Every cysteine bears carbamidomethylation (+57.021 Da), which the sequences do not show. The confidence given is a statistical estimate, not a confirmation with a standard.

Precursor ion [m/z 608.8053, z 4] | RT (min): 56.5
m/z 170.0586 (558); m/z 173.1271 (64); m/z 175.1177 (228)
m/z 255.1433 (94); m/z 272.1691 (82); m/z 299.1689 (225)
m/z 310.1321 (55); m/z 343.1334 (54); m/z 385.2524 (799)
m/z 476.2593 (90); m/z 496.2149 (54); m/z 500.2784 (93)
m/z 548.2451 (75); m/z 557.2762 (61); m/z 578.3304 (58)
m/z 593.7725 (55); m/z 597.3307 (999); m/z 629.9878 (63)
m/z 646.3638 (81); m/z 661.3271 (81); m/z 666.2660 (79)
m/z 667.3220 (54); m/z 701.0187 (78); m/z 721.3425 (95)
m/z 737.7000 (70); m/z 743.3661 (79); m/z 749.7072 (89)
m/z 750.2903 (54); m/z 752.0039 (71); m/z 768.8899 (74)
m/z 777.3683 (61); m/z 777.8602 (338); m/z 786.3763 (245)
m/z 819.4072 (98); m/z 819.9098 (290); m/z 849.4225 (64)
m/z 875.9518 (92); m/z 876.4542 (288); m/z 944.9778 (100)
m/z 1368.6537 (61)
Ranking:
1) WEQTHLTYRIENYTPDLPR, 99%
PTMs: none; Formula: C110H162N30O33; Calculated monoisotopic mass: 2431.1921 Da; Precursor mass error: +0.0 ppm; Intensity explained: 56%; Order not fixed by the main ion series: W1-T4, Y8-N12, Y13-T14
Matched peaks:
m/z 170.0586 (558) <?>; m/z 173.1271 (64) <?>; m/z 175.1177 (228) <y1+>
m/z 255.1433 (94) <y2-NH3+>; m/z 272.1691 (82) <y2+>; m/z 299.1689 (225) <y5++>
m/z 310.1321 (55) <?>; m/z 343.1334 (54) <?>; m/z 385.2524 (799) <y3+>
m/z 476.2593 (90) <?>; m/z 496.2149 (54) <?>; m/z 500.2784 (93) <y4+>
m/z 548.2451 (75) <?>; m/z 557.2762 (61) <?>; m/z 578.3304 (58) <?>
m/z 593.7725 (55) <?>; m/z 597.3307 (999) <y5+>; m/z 629.9878 (63) <y15+++>
m/z 646.3638 (81) <?>; m/z 661.3271 (81) <?>; m/z 666.2660 (79) <?>
m/z 667.3220 (54) <?>; m/z 701.0187 (78) <?>; m/z 721.3425 (95) <?>
m/z 737.7000 (70) <?>; m/z 743.3661 (79) <?>; m/z 749.7072 (89) <?>
m/z 750.2903 (54) <?>; m/z 752.0039 (71) <?>; m/z 768.8899 (74) <y12++>
m/z 777.3683 (61) <b6-H2O+>; m/z 777.8602 (338) <b12-NH3++>; m/z 786.3763 (245) <b12++>
m/z 819.4072 (98) <y13++>; m/z 819.9098 (290) <?>; m/z 849.4225 (64) <?>
m/z 875.9518 (92) <y14++>; m/z 876.4542 (288) <?>; m/z 944.9778 (100) <?>
m/z 1368.6537 (61) <?>

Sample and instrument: The sample was sourced from Homo sapiens. Sample details: strain: MDA-MB-231; material: conditioned medium (secretome); method: SILAC, Q Exactive. Proteins were proteolysed with trypsin. The experiment used HCD for fragmentation.